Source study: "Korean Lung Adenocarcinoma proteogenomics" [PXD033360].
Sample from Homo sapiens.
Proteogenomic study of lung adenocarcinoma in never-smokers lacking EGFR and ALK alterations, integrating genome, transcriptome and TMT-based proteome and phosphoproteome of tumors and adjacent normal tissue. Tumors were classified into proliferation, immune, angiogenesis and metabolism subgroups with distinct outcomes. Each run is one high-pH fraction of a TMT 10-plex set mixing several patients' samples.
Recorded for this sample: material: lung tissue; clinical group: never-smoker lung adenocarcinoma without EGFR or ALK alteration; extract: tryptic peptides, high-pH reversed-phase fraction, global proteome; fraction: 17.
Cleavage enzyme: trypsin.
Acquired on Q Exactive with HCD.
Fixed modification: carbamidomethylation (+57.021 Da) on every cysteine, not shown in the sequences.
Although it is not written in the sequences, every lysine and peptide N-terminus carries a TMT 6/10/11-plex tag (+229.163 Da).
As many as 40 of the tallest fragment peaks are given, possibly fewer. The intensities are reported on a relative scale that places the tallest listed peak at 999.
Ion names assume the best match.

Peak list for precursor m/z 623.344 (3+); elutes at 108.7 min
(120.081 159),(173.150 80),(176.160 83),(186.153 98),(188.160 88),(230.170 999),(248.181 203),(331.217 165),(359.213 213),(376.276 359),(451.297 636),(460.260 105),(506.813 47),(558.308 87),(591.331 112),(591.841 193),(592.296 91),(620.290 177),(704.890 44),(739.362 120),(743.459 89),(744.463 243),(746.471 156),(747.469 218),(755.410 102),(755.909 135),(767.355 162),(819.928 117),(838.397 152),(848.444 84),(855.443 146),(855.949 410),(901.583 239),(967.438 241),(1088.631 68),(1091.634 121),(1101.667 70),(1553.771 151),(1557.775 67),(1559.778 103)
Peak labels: 376.28 (y1+ +K), 901.58 (y4+ +E[Dehydrated]GK), 451.30 (y4++), 1101.67 (y6+ +AE), 704.89 (y8++ +CF), 755.41 (y9++ +T), 359.21 (b1+ +E), 460.26 (b2+ +T), 620.29 (b3+ +C), 767.36 (b4+ +F), 838.40 (b5+ +A), 967.44 (b6+ +E), 506.81 (y5-H2O++), 331.22 (a1+), 592.30 (a3+), 739.36 (a4+), 120.08 (imm. F), 230.17 (cleaved tag), 755.91 (y9++ isotope)
Best match: ETCFAEE[Dehydrated]GKK
Assignment confidence: 85%
Formula: C74[13C]12H137N16[15N]3O24S | Calculated mass: 1867.0118 Da | Share of listed intensity explained: 59% | Source protein: Albumin (ALB, P02768) | Position in protein: 589-598 | Organism: Homo sapiens | Stretches of unproven order: E7-K9